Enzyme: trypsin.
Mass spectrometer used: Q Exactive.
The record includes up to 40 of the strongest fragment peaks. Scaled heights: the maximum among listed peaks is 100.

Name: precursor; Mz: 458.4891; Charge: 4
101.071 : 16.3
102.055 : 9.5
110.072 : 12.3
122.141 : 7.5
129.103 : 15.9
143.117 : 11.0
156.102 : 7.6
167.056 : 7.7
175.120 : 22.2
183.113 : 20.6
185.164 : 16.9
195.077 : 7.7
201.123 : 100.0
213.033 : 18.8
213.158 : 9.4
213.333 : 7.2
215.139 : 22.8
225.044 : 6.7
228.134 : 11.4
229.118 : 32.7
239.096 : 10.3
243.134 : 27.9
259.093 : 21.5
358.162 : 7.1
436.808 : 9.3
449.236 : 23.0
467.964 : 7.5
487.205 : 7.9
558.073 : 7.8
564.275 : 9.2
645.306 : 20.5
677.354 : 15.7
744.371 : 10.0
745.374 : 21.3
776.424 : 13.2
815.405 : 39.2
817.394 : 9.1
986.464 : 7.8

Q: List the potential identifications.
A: DIEEVQVLEVIDHHR
Match confidence: near certain, 99%

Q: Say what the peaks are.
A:
- a2, 201.123
- b2, 229.118
- y3, 449.236
- y1, 175.120
- imm(Q), 101.071
- y5, 677.354
- y6, 776.424
- imm(H), 110.072
- imm(E), 102.055
- b4, 487.205
- b3, 358.162

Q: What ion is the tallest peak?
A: For m/z 201.123, the assignment is a2: the first 2 residues (DI), charge 1+, minus CO.

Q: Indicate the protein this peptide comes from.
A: Manganese-dependent inorganic pyrophosphatase (ppaC, P37487), residues 85 to 99.